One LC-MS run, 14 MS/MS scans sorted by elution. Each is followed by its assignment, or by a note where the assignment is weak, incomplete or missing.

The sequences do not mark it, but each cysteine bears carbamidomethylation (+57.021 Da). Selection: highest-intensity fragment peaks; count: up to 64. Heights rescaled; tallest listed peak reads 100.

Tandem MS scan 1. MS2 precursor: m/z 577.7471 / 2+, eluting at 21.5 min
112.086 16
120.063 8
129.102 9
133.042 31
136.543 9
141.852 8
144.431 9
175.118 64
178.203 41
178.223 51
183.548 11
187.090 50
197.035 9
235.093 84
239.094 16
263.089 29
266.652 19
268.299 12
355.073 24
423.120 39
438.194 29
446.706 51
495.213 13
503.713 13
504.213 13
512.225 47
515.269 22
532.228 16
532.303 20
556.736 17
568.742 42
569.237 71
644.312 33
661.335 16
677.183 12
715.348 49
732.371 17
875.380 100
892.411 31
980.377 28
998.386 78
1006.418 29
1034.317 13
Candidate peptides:
#1 MMCAESNRR, 0.99
Modifications: only the fixed ones
Monoisotopic mass: 1153.4791 Da
Mass error: +0.5 ppm
Stretches of unproven order: S6-R8
Fragment assignments:
112.09  Imm-R-17
133.04  Imm-C(cam)
175.12  y1
235.09  a2
263.09  b2
266.65  y4^2
423.12  b3
438.19  y7-17^2
446.71  y7^2
503.71  y8-17^2
504.21  y8-17^2 13C
512.23  y8^2
515.27  y4-17
532.30  y4
568.74  precursor-18^2
569.24  precursor-17^2
644.31  y5-17
661.34  y5
715.35  y6-17
732.37  y6
875.38  y7-17
892.41  y7
980.38  b8
1006.42  y8-17

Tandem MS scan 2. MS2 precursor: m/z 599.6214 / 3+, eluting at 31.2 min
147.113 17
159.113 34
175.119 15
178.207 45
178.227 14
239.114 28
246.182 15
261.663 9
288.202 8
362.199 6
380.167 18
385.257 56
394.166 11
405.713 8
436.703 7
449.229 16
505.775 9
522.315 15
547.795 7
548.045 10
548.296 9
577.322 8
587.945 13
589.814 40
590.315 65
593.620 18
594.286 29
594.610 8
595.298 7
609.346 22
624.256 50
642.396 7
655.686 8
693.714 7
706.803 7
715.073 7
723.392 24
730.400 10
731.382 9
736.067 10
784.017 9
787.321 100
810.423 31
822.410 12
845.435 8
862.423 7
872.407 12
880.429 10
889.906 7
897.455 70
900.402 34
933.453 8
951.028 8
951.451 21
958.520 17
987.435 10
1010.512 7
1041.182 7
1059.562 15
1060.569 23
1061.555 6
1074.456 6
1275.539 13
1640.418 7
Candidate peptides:
#1 CRSGYYLSSNSHPLR, 0.99
Modifications: only the fixed ones
Monoisotopic mass: 1795.8424 Da
Mass error: -0.0 ppm
Stretches of unproven order: C1-Y5
Fragment assignments:
175.12  y1
261.66  y4^2
288.20  y2
362.20  y6^2
385.26  y3
394.17  b6^2
405.71  y7^2
449.23  y8^2
505.78  y9^2
522.32  y4
593.62  precursor-18^3
609.35  y5
624.26  b5
706.80  b12^2
723.39  y6
787.32  b6
810.42  y7
872.41  a7
880.43  y8-17
897.46  y8
900.40  b7
987.44  b8
1074.46  b9
1275.54  b11
Likely also present: HTLNQIDEVK [z=2] - y1 147.11, b2 239.11, y2 246.18, b7 822.41, y7 845.44, b8 951.45, y8 958.52, y9 1059.56

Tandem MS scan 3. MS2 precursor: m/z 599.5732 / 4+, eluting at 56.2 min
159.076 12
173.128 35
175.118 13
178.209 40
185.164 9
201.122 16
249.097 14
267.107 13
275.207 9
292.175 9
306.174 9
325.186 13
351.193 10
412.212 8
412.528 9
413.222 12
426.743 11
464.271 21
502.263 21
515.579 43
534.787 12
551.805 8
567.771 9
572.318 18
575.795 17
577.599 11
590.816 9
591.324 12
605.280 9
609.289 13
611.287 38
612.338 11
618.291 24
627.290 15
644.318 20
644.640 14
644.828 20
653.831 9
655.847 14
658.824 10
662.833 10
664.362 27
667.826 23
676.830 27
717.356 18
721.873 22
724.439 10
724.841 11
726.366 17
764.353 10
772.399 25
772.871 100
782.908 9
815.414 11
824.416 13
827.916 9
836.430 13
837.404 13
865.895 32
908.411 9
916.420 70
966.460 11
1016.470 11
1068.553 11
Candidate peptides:
#1 RGHLFLQTDQPIYNPGQRVR, 0.90
Modifications: none
Monoisotopic mass: 2394.2669 Da
Mass error: -1.3 ppm
Stretches of unproven order: R1-L4, Q10-P11, I12-V19
Fragment assignments:
175.12  y1
306.17  b5^2
426.74  b7^2
464.27  b4
534.79  b9^2
551.81  y9^2
655.85  y11-17^2
664.36  y11^2
721.87  y12^2
772.40  y13^2
827.92  y14-17^2
836.43  y14^2
1068.55  b9

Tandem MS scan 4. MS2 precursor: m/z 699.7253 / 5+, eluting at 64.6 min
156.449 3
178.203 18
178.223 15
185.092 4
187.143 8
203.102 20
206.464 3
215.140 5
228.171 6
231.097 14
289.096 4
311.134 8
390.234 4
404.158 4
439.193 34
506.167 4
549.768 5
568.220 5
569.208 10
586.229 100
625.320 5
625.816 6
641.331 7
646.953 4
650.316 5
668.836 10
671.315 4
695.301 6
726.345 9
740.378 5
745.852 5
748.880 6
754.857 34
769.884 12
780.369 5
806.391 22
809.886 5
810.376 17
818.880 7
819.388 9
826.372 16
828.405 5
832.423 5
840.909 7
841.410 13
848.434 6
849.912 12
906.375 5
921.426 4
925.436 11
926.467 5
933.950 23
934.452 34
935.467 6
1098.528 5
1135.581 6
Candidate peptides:
#1 VKTTELCAGHLAGGTDSCQGDSGGPLVCFEKDK, 0.90
Modifications: only the fixed ones
Monoisotopic mass: 3493.5912 Da
Mass error: -0.3 ppm
Stretches of unproven order: V1-K2, T3-C7, A8-A12, G13-T15, P25-L26, C28-E30, K31-K33
Fragment assignments:
228.17  b2
289.10  internal-CAG
390.23  y3
625.32  y11^2
625.82  y11^2 13C
641.33  b12^2
668.84  y12^2
726.35  y13^2
740.38  b15-17^2
745.85  y14-18^2
748.88  b15^2
754.86  y14^2
806.39  b16^2
809.89  y15-18^2
810.38  y15-17^2
818.88  y15^2
819.39  y15^2 13C
826.37  y6
832.42  b7
840.91  b17-18^2
841.41  b17-17^2
849.91  b17^2
921.43  b18-17^2
925.44  y7
1135.58  y9

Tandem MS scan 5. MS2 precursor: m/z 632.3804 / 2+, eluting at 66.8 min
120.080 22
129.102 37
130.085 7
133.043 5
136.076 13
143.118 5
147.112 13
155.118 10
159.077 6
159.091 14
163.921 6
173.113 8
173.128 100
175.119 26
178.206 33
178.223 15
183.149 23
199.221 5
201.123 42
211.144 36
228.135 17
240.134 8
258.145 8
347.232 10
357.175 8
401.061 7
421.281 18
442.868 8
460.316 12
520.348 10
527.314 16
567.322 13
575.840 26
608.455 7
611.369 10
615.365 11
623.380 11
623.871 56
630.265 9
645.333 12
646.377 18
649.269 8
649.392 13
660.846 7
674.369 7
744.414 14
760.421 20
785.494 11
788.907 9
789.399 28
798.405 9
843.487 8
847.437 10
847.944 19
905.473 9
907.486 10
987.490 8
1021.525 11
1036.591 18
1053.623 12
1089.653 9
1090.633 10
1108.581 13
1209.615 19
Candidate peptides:
#1 LPPIVRGGAIDR, 0.90
Modifications: none
Monoisotopic mass: 1262.7459 Da
Mass error: +0.3 ppm
Stretches of unproven order: P3-I4, R6-D11
Fragment assignments:
175.12  y1
183.15  a2
211.14  b2
357.18  internal-GAID
421.28  b4
520.35  b5
527.31  y10^2
567.32  y11-17^2
575.84  y11^2
623.38  precursor-18^2
623.87  precursor-17^2
744.41  y7
843.49  y8
1036.59  y10-17
1053.62  y10
1089.65  b11

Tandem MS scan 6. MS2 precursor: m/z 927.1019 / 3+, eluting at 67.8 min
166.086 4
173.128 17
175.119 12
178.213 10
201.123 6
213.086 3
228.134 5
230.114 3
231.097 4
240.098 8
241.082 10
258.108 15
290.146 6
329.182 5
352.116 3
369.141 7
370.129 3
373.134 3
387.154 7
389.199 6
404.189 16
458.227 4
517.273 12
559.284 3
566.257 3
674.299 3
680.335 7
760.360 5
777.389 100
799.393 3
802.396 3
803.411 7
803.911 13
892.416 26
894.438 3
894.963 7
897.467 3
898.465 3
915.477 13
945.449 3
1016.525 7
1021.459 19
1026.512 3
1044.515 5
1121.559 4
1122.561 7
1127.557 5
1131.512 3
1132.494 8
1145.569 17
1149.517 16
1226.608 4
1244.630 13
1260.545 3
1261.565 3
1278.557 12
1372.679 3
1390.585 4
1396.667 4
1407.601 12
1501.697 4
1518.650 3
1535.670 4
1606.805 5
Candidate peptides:
#1 SLQETDKITEVQEEQEDPYLNDR, 0.99
Modifications: none
Monoisotopic mass: 2778.2832 Da
Mass error: +0.2 ppm
Stretches of unproven order: S1-L2, T5-D6
Fragment assignments:
173.13  a2
175.12  y1
201.12  b2
213.09  internal-DP
228.13  internal-VQ
230.11  internal-QE-28
231.10  internal-ET
240.10  internal-QE-18
258.11  internal-QE
290.15  y2
329.18  b3
373.13  internal-QED
389.20  y6^2
404.19  y3
458.23  b4
517.27  y4
566.26  y9-18^2
674.30  b6
680.34  y5
760.36  y6-17
777.39  y6
802.40  b7
892.42  y7
897.47  b8-18
898.47  b8-18 13C
915.48  b8
1016.53  b9
1021.46  y8
1127.56  b10-18
1131.51  y9-18
1132.49  y9-17
1145.57  b10
1149.52  y9
1244.63  b11
1260.55  y10-18
1278.56  y10
1390.59  y11-17
1407.60  y11
1535.67  y12

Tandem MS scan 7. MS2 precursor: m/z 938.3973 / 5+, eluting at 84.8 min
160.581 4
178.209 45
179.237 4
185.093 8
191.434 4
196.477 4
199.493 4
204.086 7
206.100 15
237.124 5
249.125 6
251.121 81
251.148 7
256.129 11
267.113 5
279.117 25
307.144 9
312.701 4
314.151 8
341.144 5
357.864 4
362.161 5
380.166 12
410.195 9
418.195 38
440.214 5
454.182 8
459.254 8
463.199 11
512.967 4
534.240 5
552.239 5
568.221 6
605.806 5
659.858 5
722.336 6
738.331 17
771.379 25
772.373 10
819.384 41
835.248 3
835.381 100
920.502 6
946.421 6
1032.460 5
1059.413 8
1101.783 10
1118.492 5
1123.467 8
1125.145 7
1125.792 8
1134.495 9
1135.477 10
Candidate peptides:
#1 MFTTAPDQVDKEDEDFQESNKMHSMNGFMYGNQPGLNM(ox)CK, 0.60
Fragment assignments:
249.13  internal-FT
251.12  a2
279.12  b2
307.14  y2
341.14  internal-PDQ
380.17  b3
418.20  y7^2
440.21  internal-PDQV
454.18  y3
463.20  b4-18
534.24  b5-18
552.24  b5
568.22  y4
738.33  y6
771.38  y7-64
835.38  y7
946.42  y8-17
1134.50  y10

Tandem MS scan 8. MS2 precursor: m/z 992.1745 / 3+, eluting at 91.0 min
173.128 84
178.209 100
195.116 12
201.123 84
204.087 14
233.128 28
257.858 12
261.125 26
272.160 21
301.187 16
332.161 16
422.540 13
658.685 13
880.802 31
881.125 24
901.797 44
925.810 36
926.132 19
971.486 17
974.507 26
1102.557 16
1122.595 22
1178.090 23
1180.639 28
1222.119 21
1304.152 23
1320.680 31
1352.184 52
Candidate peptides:
#1 SLAPYAQDAQEKLNHQLEGLAFQM(ox)KK, 0.60
Fragment assignments:
173.13  a2
201.12  b2
272.16  b3
332.16  internal-APY
1178.09  y20-17^2
1180.64  y10
1222.12  y21^2
1352.18  y23^2

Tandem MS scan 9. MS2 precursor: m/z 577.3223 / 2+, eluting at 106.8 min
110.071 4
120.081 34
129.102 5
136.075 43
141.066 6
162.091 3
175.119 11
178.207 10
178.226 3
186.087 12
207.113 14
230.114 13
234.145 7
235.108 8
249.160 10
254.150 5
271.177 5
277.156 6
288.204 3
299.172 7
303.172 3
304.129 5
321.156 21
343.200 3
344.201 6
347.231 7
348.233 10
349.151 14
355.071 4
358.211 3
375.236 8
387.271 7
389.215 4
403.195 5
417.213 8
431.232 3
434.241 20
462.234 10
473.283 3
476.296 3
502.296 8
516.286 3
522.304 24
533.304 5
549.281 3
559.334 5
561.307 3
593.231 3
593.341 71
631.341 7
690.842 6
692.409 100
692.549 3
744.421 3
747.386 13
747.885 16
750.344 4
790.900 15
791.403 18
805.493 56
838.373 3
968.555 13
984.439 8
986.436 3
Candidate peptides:
#1 GGAYLVAFSLR, 0.99
Modifications: none
Monoisotopic mass: 1152.6291 Da
Mass error: +0.8 ppm
Stretches of unproven order: G1-A3
Fragment assignments:
120.08  Imm-F
136.08  Imm-Y
175.12  y1
186.09  b3
249.16  internal-YL-28
271.18  y2-17
277.16  internal-YL
288.20  y2
321.16  a4
349.15  b4
358.21  y3-17
375.24  y3
434.24  a5
462.23  b5
522.30  y4
561.31  b6
593.34  y5
692.41  y6
805.49  y7
968.56  y8
Likely also present: FSLSRDYDLEDVLR [z=3] - b2 235.11, y3 387.27, y4 502.30, y5 631.34, y6 744.42, b8 984.44

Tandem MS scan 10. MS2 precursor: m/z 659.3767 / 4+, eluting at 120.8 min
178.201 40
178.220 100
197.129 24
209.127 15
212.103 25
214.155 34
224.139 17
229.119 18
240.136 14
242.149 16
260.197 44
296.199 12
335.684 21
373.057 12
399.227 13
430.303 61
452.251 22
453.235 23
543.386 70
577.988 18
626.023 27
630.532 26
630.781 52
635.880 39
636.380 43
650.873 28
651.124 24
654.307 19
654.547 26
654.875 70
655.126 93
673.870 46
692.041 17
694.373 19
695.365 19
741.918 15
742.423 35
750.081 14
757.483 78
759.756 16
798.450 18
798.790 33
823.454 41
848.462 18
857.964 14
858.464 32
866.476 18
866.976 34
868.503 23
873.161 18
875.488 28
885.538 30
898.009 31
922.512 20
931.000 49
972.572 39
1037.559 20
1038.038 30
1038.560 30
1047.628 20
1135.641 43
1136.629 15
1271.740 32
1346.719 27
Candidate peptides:
#1 QLVEIEKVVLHPNYSQVDIGLIK, 0.99
Modifications: none
Monoisotopic mass: 2633.4792 Da
Mass error: -0.6 ppm
Stretches of unproven order: Q1-L2, V3-K7, V9-H11, P12-N13, V17-D18, G20-L21, I22-K23
Fragment assignments:
212.10  internal-PN
214.16  a2
224.14  b2-18
229.12  internal-VE
242.15  b2
260.20  y2
399.23  internal-DIGL
430.30  y4
452.25  b4-18
453.24  b4-17
543.39  y5
635.88  b11-18^2
636.38  b11-17^2
654.88  precursor-18^4
655.13  precursor-17^4
673.87  y12^2
694.37  b6-18
695.37  b6-17
741.92  b13-17^2
757.48  y7
798.45  y21^3
798.79  y21^3 13C
823.45  b7-17
848.46  y15^2
866.48  b15-18^2
866.98  b15-17^2
868.50  y8-17
875.49  b15^2
885.54  y8
898.01  y16^2
922.51  b8-17
931.00  b16-17^2
972.57  y9
1037.56  b18-18^2
1038.04  b18-17^2
1135.64  y10
1271.74  b11-17
1346.72  y12

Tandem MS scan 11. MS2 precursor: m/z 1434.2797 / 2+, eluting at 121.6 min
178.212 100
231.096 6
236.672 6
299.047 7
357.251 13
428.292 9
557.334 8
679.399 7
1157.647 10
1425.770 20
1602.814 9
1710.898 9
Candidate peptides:
#1 TVLGHLGITKVFSNGADLSGITEEAPLK, 0.60
Fragment assignments:
357.25  y3
428.29  y4
557.33  y5
1157.65  y11
1425.77  precursor-17^2

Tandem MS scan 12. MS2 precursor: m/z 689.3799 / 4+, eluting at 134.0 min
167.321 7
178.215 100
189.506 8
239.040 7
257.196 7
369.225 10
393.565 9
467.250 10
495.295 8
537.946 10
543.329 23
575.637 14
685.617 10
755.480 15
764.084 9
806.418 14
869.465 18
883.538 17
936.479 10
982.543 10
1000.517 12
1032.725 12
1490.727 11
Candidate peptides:
#1 (pyro)-QKQVPAHARDFHVNLFQVLPWLK, 0.60
Fragment assignments:
537.95  b14^3
543.33  y4
575.64  b15^3
755.48  y6
806.42  b14^2
883.54  y7
936.48  b16^2
1000.52  b17^2

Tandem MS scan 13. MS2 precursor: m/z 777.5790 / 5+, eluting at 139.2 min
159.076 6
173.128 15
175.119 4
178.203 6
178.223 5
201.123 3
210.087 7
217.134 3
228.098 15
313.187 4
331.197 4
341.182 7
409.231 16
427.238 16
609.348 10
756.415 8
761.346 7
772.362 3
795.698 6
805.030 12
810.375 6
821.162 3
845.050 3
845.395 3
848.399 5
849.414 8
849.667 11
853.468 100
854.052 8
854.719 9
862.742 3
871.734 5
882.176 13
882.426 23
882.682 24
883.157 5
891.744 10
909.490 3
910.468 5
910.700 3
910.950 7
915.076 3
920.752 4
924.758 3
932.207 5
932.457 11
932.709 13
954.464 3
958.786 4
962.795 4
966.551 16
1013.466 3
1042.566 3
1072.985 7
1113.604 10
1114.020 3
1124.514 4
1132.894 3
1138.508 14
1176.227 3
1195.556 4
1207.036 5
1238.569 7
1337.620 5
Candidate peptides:
#1 ASSIMDELFQDRFFAREPQDSYHFLPFSLPHR, 0.90
Modifications: none
Monoisotopic mass: 3882.8577 Da
Mass error: +0.2 ppm
Stretches of unproven order: A1-S2, S3-F24, S28-L29, P30-H31
Fragment assignments:
159.08  b2
175.12  y1
228.10  b3-18
341.18  b4-18
409.23  y3
427.24  y7^2
609.35  y5
756.42  y6
853.47  y7
966.55  y8

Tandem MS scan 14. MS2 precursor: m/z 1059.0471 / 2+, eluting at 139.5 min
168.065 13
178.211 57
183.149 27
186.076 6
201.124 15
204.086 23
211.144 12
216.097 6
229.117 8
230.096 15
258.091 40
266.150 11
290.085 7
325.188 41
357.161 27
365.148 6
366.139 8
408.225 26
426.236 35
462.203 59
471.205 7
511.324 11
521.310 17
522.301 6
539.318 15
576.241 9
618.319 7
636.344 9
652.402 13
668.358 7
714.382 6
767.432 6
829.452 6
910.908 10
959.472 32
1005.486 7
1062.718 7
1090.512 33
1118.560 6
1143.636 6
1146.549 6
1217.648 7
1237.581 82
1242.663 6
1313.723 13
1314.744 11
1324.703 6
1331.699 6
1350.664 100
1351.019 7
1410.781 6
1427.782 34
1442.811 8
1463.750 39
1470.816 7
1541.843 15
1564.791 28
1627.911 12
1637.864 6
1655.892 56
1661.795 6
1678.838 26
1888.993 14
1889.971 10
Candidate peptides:
#1 EVPLNTIIFMGRVANPCVS, 0.99
Modifications: only the fixed ones
Monoisotopic mass: 2116.0809 Da
Mass error: -0.6 ppm
Stretches of unproven order: E1-V2, P3-L4, G11-V13, C17-S19
Fragment assignments:
183.15  internal-PL-28
201.12  a2
211.14  internal-PL
216.10  internal-NT
229.12  b2
230.10  internal-PC-28
258.09  internal-PC
325.19  internal-PLN
357.16  internal-PCV
365.15  y3
426.24  internal-PLNT
462.20  y4
539.32  internal-PLNTI
576.24  y5
636.34  b6-18
652.40  internal-PLNTII
767.43  b7
959.47  y9
1090.51  y10
1237.58  y11
1350.66  y12
1442.81  a13
1463.75  y13
1470.82  b13
1541.84  b14
1564.79  y14
1637.86  b15-18
1655.89  b15
1661.80  y15-17
1678.84  y15
1888.99  y17

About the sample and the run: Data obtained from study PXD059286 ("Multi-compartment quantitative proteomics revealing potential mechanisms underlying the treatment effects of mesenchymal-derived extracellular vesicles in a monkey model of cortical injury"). The sample under study is from Macaca mulatta. Sample conditions: material: depleted plasma; health: cortical injury of primary motor cortex; time: 14 days after injury (before second infusion). Digestion protease: trypsin. Tandem mass spectra were obtained on Orbitrap Fusion Lumos by means of HCD fragmentation.